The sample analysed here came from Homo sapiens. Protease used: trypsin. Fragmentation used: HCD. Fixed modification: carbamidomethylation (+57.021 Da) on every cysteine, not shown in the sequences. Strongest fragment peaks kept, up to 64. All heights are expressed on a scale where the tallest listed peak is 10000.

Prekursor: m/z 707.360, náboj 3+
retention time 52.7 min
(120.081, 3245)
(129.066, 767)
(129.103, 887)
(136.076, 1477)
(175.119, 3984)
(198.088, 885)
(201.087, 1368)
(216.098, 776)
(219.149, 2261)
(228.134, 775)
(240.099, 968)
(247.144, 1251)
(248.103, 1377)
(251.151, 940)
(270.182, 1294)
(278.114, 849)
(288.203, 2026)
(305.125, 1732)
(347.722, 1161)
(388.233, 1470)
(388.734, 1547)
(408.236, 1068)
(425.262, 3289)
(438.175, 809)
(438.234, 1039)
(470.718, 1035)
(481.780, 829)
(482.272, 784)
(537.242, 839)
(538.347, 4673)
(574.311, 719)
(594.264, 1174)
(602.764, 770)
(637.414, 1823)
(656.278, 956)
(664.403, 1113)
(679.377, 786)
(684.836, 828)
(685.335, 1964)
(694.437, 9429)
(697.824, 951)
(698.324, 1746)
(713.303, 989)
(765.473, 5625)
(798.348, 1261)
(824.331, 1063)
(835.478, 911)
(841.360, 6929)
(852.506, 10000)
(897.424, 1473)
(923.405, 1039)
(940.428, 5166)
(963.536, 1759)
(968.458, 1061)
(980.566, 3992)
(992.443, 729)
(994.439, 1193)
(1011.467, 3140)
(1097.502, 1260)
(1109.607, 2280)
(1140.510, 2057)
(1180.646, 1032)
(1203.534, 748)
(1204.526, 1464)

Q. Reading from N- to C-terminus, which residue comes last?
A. R = arginine.

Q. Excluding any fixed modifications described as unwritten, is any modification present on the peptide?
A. Yes. To be listed: carbamylation on the N-terminus.

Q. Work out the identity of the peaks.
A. 852.506 y8, 694.437 y6, 841.360 b8, 765.473 y7, 940.428 b9, 538.347 y4, 980.566 y9, 175.119 y1, 425.262 y3, 120.081 imm(F), 1011.467 b10, 1109.607 y10, 1140.510 b11, 288.203 y2, 637.414 y5, 963.536 y9-NH3, 305.125 b3, 248.103 b2, 201.087 AE internal, 270.182 GVL internal, 994.439 b10-NH3, 347.722 y6++, 408.236 y3-NH3, 824.331 b8-NH3, 923.405 b9-NH3, 470.718 b9++, 1180.646 y11, 713.303 b7, 656.278 b6, 251.151 LH internal, 835.478 y8-NH3, 198.088 QS-H2O internal, 481.780 y9-H2O++, 438.175 DHGQ internal, 482.272 y9-NH3++, 216.098 QS internal, 228.134 QV internal, 129.066 AG internal

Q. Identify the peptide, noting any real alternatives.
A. [Carbamyl]-GFGVDHGQVAEQSAGVLHLR (confident)